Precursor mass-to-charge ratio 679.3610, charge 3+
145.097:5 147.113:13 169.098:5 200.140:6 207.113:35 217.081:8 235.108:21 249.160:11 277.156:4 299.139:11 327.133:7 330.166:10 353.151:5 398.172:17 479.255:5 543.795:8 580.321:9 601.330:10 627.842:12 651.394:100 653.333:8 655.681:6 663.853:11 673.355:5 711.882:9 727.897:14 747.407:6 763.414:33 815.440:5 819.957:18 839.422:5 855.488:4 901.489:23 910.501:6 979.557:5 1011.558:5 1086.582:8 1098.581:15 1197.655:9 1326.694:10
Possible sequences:
1. AYYIAKEVSTTERTYLK [very high]
Modified residues: none | Theoretical neutral mass: 2035.0626 Da | Mass error: -0.7 ppm | Share of listed intensity explained: 56% | Bonds covered: 10 of 16 | Source protein: FERM, ARHGEF and pleckstrin domain-containing protein 1 (Farp1, F8VPU2) | Residues: 543-559 | Protein's organism: Mus musculus | Order not shown by the fragments: S9-T10, T11-L16
Interpreted peaks: a2 (207.113), y13(2+) (763.414), y15(2+) (901.489), b2 (235.108), y14(2+) (819.957), b3 (398.172), y9 (1098.581), y12(2+) (727.897), y1 (147.113), internal YI-CO (249.160), internal YY-CO (299.139), y11(2+) (663.853), y15(3+) (601.330), y11 (1326.694), y10 (1197.655), internal YY (327.133), y16(3+) (655.681), y7 (910.501), internal AK (200.140), precursor-H2O(3+) (673.355), internal YI (277.156)

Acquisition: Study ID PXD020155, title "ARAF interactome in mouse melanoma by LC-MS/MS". The sample under study is from Mus musculus. Sample details: strain: NRAS-mutated mouse melanoma cells; material: cultured melanoma cells; medium: HAM F-12 with 10% fetal bovine serum; extract: anti-ARAF immunoprecipitation, on-bead tryptic digest. Enzyme: trypsin. Note that the data were acquired on Q Exactive HF-X with HCD fragmentation.